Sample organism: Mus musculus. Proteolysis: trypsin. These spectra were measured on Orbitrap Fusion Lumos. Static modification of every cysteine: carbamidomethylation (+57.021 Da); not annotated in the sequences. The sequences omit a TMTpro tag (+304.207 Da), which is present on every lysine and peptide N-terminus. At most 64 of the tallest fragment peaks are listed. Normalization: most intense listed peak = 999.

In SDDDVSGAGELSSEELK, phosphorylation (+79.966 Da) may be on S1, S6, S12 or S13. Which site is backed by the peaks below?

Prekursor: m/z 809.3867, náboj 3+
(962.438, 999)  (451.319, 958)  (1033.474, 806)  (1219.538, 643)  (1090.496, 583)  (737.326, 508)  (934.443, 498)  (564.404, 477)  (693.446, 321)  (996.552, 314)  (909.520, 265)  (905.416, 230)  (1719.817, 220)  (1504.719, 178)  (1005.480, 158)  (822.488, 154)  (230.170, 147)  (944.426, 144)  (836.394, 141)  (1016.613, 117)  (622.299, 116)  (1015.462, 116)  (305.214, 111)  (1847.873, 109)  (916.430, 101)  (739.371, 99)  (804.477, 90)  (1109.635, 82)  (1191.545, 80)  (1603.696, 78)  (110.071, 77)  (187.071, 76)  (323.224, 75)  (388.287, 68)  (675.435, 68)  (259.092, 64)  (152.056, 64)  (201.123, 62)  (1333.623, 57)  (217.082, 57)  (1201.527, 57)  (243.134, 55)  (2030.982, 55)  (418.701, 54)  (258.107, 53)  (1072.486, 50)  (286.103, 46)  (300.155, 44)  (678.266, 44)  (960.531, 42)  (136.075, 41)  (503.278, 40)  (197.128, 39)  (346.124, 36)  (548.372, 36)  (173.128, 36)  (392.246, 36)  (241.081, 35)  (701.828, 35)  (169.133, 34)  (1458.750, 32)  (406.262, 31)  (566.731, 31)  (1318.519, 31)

So it is S6: SDDDVS[Phospho]GAGELSSEELK. With the modification on S6 there is a fit to b3 at 622.299, b4 at 737.326 and b5 at 836.394; with it on S1 there is not. y6 at 996.552 and y7 at 1109.635 will fit S6 but will not fit S12. The fragment evidence, y5 at 909.520, y6 at 996.552 and y7 at 1109.635, agrees with S6 but not with S13.

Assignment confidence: confident, 99%
Ion assignments: 962.438 -> b7-H3PO4; 451.319 -> y1; 1033.474 -> b8-H3PO4; 1219.538 -> b10-H3PO4; 1090.496 -> b9-H3PO4; 737.326 -> b4; 564.404 -> y2; 693.446 -> y3; 996.552 -> y6; 909.520 -> y5; 905.416 -> b6-H3PO4; 822.488 -> y4; 836.394 -> b5; 622.299 -> b3; 305.214 -> tag ion; 804.477 -> y4-H2O; 1109.635 -> y7; 187.071 -> internal-GE; 675.435 -> y3-H2O; 259.092 -> internal-EE; 201.123 -> internal-LS; 217.082 -> internal-SE; 243.134 -> internal-EL; 258.107 -> internal-AGE; 300.155 -> internal-GEL; 346.124 -> internal-SEE; 173.128 -> internal-LS-CO; 392.246 -> b1; 241.081 -> internal-EE-H2O